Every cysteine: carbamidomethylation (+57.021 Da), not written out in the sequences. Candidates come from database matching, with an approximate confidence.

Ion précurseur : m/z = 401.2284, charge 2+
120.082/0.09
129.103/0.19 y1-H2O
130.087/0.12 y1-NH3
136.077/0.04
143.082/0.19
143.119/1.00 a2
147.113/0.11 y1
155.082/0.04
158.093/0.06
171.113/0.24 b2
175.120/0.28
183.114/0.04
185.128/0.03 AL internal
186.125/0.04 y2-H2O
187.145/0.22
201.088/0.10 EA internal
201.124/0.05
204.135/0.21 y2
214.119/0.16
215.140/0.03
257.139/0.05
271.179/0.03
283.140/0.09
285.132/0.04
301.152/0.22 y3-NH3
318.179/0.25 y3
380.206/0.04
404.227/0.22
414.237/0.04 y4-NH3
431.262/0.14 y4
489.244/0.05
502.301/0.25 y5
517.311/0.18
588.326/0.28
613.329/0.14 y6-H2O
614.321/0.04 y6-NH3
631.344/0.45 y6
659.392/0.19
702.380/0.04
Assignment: AVEALNGK, probability 99%
Modifications: none
Formula: C34H60N10O12
Explained intensity: 60%
Backbone bonds with an ion: 6 of 7
Precursor neutral mass: 800.442 Da

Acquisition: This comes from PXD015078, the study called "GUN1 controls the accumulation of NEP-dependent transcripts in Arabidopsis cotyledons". The sample was taken from Arabidopsis thaliana. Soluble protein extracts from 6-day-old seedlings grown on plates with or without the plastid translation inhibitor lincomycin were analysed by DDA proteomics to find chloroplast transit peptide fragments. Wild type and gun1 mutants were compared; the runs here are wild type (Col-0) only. Conditions of this sample: strain: Col-0; genotype: wild type; material: seedlings (cotyledons); treatment: lincomycin; time: 6 days after sowing; extract: soluble protein fraction. The protease here was trypsin. Source instrument: Q Exactive.